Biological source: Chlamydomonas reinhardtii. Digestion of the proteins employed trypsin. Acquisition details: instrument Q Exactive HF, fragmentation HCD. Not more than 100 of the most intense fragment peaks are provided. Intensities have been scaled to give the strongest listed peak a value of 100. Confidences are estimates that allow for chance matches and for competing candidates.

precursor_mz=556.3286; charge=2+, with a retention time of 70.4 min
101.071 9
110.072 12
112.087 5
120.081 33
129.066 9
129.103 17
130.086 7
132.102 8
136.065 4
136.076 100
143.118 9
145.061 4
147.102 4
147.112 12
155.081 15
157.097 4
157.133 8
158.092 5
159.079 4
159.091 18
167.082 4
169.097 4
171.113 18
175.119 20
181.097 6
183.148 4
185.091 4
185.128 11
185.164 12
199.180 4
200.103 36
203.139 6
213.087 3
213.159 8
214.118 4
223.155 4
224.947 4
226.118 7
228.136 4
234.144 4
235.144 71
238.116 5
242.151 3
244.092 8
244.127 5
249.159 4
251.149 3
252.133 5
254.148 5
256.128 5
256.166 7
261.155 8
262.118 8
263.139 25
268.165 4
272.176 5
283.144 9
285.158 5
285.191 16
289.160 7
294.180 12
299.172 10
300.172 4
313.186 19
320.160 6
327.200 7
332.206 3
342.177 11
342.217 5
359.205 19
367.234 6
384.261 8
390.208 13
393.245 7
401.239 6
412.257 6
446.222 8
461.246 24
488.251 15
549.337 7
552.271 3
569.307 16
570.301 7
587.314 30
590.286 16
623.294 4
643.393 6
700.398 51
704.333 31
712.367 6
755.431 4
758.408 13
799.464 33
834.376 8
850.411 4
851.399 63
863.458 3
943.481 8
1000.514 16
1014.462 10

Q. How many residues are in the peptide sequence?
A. Residue count: 11.

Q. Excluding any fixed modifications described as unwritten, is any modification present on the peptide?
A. No, none.

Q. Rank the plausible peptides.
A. AGALVLVEPSR, near certain, 99%

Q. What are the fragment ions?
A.
- a2, 101.071
- Imm-R-NH3, 112.087
- b2, 129.066
- y1-NH3, 158.092
- y1, 175.119
- b3, 200.103
- internal-GAL, 242.151
- y5-H2O(2+), 285.158
- a4, 285.191
- b4, 313.186
- y3-NH3, 342.177
- y3, 359.205
- a5, 384.261
- b5, 412.257
- y4, 488.251
- y5-H2O, 569.307
- y5, 587.314
- y6, 700.398
- y7, 799.464

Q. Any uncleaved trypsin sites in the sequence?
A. No missed sites.

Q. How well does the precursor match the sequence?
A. Calculation gives m/z 556.3271, hence an error of +2.6 ppm.

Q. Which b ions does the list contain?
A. b2, b3, b4 and b5.

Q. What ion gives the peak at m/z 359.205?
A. At m/z 359.205: y3, corresponding to the last 3 residues (PSR), charge 1+.